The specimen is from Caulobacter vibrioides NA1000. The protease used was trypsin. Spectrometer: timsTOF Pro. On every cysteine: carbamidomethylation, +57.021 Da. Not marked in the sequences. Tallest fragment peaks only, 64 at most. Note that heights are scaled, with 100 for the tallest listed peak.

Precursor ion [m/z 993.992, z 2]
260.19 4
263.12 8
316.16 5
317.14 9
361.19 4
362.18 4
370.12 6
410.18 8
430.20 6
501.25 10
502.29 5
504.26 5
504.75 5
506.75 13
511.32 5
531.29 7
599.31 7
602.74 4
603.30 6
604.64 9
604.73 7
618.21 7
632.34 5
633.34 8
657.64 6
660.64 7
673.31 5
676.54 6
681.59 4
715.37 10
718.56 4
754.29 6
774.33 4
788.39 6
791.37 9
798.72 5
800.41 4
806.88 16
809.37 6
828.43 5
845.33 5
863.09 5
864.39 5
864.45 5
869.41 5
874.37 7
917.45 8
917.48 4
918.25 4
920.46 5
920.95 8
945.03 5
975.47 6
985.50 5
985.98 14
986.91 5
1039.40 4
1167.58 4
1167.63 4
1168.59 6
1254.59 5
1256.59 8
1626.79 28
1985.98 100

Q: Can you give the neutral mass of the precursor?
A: Multiplying (m/z − 1.00728) by 2 gives a neutral mass of 1985.969 Da.

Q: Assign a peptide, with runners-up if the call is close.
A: FNVIGTTSSYAQDTNQLK
Confidence: confident, 99%

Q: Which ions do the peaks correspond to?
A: y2+ +LK at 260.19, y4+ +NQ at 502.29, y8+ at 917.48, y10+ +SY at 1167.58, y11+ +S at 1254.59, y15+ at 1626.79, y17++ +NV at 920.46, b3+ +FNV at 361.19, b5+ +IG at 531.29, b6+ +T at 632.34, y7-H2O+ at 828.43, b7-H2O+ at 715.37, p-NH3++ at 985.50, y17++ M+1 at 920.95

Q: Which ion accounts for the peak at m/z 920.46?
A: m/z 920.46 is labelled y17++, which refers to the last 17 residues (NVIGTTSSYAQDTNQLK), charge 2+.